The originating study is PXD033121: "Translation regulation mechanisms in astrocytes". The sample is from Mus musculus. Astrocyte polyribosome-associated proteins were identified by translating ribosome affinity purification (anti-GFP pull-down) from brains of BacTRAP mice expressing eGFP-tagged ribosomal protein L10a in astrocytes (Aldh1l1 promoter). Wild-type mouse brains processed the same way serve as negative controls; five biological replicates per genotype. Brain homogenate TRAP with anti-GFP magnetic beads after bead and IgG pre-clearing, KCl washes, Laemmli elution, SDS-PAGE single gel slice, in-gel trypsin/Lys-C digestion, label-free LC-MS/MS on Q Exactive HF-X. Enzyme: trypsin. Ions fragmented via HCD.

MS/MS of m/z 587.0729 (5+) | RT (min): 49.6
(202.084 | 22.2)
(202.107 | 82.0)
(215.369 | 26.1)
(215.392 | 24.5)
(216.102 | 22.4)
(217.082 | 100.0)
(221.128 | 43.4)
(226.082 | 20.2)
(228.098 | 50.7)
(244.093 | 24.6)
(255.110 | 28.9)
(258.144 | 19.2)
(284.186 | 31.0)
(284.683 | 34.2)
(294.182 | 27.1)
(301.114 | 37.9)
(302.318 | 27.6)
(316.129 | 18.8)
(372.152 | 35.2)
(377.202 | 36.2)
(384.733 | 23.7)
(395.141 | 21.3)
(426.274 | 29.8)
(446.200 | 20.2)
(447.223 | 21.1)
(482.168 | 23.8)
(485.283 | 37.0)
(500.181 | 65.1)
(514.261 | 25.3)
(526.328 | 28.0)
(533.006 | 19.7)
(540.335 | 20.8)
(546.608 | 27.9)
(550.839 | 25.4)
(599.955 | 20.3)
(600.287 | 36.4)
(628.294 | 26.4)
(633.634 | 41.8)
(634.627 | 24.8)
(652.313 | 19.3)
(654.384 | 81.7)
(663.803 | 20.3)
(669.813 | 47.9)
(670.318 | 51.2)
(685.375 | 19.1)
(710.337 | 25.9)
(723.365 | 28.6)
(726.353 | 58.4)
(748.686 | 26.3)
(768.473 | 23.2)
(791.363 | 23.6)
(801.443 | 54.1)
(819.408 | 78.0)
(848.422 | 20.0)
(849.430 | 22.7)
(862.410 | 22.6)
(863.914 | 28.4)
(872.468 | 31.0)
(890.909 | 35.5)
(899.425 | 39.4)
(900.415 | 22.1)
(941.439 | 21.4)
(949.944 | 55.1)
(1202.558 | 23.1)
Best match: unassigned
Measured neutral mass: 2930.328 Da